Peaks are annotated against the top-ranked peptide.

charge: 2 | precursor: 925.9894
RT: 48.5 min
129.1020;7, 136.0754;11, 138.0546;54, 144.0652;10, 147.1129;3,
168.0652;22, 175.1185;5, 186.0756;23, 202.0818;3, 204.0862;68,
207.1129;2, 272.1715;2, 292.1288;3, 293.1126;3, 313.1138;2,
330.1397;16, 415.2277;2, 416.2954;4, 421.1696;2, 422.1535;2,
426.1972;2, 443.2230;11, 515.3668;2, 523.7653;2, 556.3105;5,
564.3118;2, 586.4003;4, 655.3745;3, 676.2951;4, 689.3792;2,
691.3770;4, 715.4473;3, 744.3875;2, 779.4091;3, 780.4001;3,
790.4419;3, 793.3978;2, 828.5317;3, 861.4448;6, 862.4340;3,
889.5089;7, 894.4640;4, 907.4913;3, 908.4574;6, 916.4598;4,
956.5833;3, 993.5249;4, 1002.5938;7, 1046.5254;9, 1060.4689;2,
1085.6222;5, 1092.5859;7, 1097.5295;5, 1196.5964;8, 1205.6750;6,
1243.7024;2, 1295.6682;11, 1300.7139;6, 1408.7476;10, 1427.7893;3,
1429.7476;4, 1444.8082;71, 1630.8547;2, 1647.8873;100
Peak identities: 1647.89 Y1+ | 1444.81 Y0+ | 204.09 HexNAc | 138.05 HexNAc fragment | 186.08 HexNAc-H2O | 168.07 HexNAc-2H2O | 330.14 b3+ | 443.22 b4+ | 144.07 HexNAc fragment | 1002.59 y10+ | 889.51 y9+ | 175.12 y1+ | 556.31 b5+ | 691.38 y7+ | 790.44 y8+ | 202.08 b2+ | 655.37 b6+ | 426.20 b4-NH3+ | 313.11 b3-NH3+ | 415.23 y4-NH3+
Match: SNQIIVVTTGSGLR plus O-linked sugar of composition HexNAc2 (+406.159 Da), site not determined (prob. 0.90)

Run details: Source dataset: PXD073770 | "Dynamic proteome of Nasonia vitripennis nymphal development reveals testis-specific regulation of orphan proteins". The sample originates from Nasonia vitripennis. Enzyme: trypsin. Run on Q Exactive HF.